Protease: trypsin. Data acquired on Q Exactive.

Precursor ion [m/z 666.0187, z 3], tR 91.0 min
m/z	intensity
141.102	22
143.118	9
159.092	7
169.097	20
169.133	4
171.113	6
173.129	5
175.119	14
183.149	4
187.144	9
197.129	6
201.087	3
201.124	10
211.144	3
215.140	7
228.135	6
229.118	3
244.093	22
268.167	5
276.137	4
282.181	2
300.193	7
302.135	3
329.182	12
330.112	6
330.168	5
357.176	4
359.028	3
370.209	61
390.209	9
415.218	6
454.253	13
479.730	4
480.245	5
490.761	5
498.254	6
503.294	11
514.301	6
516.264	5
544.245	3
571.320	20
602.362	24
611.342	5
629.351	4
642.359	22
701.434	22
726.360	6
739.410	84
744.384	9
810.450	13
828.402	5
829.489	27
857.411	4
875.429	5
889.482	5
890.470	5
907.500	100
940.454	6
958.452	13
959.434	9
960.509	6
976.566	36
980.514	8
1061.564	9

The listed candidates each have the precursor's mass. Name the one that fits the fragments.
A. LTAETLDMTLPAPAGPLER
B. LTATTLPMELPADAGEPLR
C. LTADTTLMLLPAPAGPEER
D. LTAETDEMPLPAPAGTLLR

Candidate A. Matched b and y ions by option: 15 for A, 5 for B, 3 for C and 4 for D.

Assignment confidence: very strong, 99%
Peak assignments:
internal PA-CO: 141.102
internal PA: 169.097
y1: 175.119
internal LP-CO: 183.149
a2: 187.144
b2-H2O: 197.129
internal AE: 201.087
internal LD-CO: 201.124
internal LP: 211.144
b2: 215.140
internal LD: 229.118
b3-H2O: 268.167
internal LPA: 282.181
internal TAE: 302.135
internal TLD: 330.168
y7^2: 370.209
b4: 415.218
y9^2: 454.253
b5-H2O: 498.254
y4: 514.301
b5: 516.264
y5: 571.320
b6-H2O: 611.342
b6: 629.351
y6: 642.359
b7-H2O: 726.360
y7: 739.410
b7: 744.384
y8: 810.450
b8-H2O: 857.411
b8: 875.429
y9-H2O: 889.482
y9-NH3: 890.470
y9: 907.500
b9-H2O: 958.452
Likely co-fragmented peptide: AGDIFQVVLSQR (2+, m/z 666.87): b3 244.093, b4 357.176, y3 390.209, y4 503.294, y5 602.362, y6 701.434, y7 829.489